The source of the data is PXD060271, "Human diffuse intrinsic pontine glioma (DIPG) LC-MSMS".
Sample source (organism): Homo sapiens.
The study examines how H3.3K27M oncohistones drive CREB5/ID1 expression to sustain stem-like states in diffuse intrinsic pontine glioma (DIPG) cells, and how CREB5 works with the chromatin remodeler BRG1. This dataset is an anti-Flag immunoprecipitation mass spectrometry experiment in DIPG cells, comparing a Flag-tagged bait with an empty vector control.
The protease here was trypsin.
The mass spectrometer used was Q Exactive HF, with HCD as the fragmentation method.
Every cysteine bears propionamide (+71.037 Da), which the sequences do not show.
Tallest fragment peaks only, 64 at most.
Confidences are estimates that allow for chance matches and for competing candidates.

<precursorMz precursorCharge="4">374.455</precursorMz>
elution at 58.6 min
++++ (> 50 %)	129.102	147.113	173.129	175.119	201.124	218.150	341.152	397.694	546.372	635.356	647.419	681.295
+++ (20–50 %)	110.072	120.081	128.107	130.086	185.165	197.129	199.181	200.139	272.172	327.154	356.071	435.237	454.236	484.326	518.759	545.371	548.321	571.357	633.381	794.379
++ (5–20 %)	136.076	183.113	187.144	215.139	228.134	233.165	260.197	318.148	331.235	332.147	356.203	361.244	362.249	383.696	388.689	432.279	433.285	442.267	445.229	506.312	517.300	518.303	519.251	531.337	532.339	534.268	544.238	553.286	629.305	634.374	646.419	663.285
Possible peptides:
1) EREEHLLEQLAK | very strong, 99%
Modified residues: none
Elemental formula: C64H107N19O22
Theoretical neutral mass: 1493.7838 Da
Cleavages seen: 8 of 11
Source protein: Tripartite motif-containing protein 26 (TRIM26, Q12899)
Protein's organism: Homo sapiens
Precursor neutral mass: 1493.791 Da
Fragment ions: Imm-H 110.072, y1-H2O 129.102, y1-NH3 130.086, y1 147.113, y2-H2O 200.139, y2-NH3 201.124, y2 218.150, y3 331.235, b5-H2O++ 332.147, b5++ 341.152, b6-H2O++ 388.689, b6++ 397.694, y4-NH3 442.267, b7-H2O++ 445.229, b7++ 454.236, b8++ 518.759, b4 544.238, b5-H2O 663.285, b5 681.295, b6 794.379